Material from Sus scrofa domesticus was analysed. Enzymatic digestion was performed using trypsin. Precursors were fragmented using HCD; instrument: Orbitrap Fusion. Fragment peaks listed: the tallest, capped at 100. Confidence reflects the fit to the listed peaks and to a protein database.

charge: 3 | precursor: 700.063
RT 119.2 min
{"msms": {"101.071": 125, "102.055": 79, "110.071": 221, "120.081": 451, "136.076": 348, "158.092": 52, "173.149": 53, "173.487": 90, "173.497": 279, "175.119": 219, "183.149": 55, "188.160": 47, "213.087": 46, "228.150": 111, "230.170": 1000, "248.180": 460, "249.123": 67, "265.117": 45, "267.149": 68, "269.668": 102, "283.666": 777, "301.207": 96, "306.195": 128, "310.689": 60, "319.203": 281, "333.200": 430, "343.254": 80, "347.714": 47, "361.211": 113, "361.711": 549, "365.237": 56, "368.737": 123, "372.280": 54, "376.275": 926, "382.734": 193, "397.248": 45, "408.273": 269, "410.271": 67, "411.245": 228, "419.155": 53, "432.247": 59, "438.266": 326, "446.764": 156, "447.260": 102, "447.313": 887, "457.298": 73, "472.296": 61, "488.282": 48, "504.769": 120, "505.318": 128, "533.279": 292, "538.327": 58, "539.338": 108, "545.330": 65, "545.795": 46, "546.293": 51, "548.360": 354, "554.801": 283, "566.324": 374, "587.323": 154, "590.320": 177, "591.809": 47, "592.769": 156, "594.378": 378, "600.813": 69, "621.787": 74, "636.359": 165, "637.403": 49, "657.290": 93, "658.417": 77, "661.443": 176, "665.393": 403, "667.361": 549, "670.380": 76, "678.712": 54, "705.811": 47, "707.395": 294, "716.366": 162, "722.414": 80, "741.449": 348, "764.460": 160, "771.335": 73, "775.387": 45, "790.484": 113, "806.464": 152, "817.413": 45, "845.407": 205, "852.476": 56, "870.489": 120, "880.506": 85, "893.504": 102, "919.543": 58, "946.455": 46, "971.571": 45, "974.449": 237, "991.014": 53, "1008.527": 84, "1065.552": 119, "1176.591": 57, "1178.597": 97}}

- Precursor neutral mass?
  2097.167 Da, the result of (m/z minus 1.00728) times 3.

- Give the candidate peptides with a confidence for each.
  * [TMT6plex]-GLGHQVATDALVAMEK[TMT6plex]: firm, 99%

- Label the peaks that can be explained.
  101.071 (immonium Q); 102.055 (immonium E); 110.071 (immonium H); 230.170 (cleaved tag); 361.711 (b5^2+); 372.280 (a2); 376.275 (y1); 411.245 (b6^2+); 446.764 (b7^2+); 457.298 (b3); 505.318 (y2); 545.795 (b9-H2O^2+); 546.293 (b9-NH3^2+); 554.801 (b9^2+); 590.320 (b10^2+); 636.359 (y3); 707.395 (y4); 722.414 (b5); 806.464 (y5); 919.543 (y6)
Looks chimeric with: [TMT6plex]-LEDEEEM[Oxidation]NAELTAK[TMT6plex], charge 3, m/z 699.35; its peaks: 447.313 (y2); 472.296 (b2); 548.360 (y3); 587.323 (b3); 661.443 (y4); 716.366 (b4); 790.484 (y5); 845.407 (b5); 974.449 (b6)